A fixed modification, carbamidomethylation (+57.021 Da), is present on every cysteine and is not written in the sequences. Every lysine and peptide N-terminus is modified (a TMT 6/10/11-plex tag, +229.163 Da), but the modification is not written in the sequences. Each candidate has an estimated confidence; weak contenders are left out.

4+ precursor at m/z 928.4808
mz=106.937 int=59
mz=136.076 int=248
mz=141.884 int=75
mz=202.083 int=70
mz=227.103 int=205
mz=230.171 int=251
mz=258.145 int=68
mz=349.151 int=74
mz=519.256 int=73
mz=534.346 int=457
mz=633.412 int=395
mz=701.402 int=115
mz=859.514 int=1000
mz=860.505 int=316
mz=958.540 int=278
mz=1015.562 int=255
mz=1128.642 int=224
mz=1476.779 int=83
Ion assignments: 534.346: y3 | 633.412: y4 | 859.514: y6 | 701.402: b5 | 958.540: b8 | 1015.562: b9 | 1128.642: b10 | 1476.779: b13 | 202.083: internal SN | 227.103: internal PE | 258.145: internal VGT | 349.151: internal SNF | 136.076: imm(Y) | 230.171: cleaved tag
Suggested sequence: VEGSVGTVGISNFAQEALGDVVYCGLPEVGTK
Conf.: 0.90
Other candidates: none
Modifications: only the fixed ones | Elemental formula: C158[13C]8H266N38[15N]2O53S | Theoretical neutral mass: 3709.9279 Da | Mass error: -9.1 ppm | Explained intensity: 88% | Backbone bonds with an ion: 8 of 31 | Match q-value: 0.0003 | From protein: Glycine cleavage system H protein (gcshb, Q6DGX4) | Measured neutral mass: 3709.894 Da | Stretches of unproven order: V1-V5, G6-V8, S11-F13, A14-L26, P27-E28, G30-K32

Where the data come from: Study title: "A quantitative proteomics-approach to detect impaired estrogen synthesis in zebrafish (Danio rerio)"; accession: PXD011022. The origin of the sample is Danio rerio. The proteins had been digested by trypsin. The mass spectrometer used for acquisition was Q Exactive.